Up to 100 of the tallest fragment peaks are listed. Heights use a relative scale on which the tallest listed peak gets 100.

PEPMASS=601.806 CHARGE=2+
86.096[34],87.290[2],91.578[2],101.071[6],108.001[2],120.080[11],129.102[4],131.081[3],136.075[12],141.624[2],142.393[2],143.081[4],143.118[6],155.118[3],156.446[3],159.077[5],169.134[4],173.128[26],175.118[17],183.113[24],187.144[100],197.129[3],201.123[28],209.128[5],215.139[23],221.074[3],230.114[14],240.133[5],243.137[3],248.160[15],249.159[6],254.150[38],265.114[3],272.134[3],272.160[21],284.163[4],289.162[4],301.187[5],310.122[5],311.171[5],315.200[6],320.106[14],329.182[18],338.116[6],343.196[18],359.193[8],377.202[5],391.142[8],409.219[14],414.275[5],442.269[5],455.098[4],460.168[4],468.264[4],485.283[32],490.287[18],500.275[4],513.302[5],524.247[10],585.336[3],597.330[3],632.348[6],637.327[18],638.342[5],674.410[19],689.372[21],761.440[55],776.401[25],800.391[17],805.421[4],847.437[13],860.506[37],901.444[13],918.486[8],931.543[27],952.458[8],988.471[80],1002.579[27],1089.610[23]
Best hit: TISTYIDSFR
Assignment confidence: confident
Chemical formula: C54H83N13O18
Calculated monoisotopic mass: 1201.5979 Da
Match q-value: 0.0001
Order not shown by the fragments: T1-I2, S8-F9
Annotation: [(86.096, "Imm-L/I"), (120.080, "Imm-F"), (136.075, "Imm-Y"), (175.118, "y1"), (187.144, "a2"), (197.129, "b2-H2O"), (215.139, "b2"), (284.163, "b3-H2O"), (409.219, "y3"), (524.247, "y4"), (637.327, "y5"), (800.391, "y6"), (901.444, "y7"), (988.471, "y8")]
Looks chimeric with: LSAAVSAILETK/2 at m/z 601.85, with b2 201.123, y2 248.160, b3 272.160, b4 343.196, y3 377.202, y4 490.287, y6 674.410, y7 761.440, y8 860.506, y9 931.543, y10 1002.579, y11 1089.610

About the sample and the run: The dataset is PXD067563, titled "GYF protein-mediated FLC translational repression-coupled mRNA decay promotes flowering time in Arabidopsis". The sample derives from Arabidopsis thaliana. Enzymatic digestion was performed using trypsin. These are HCD spectra acquired on Orbitrap Eclipse.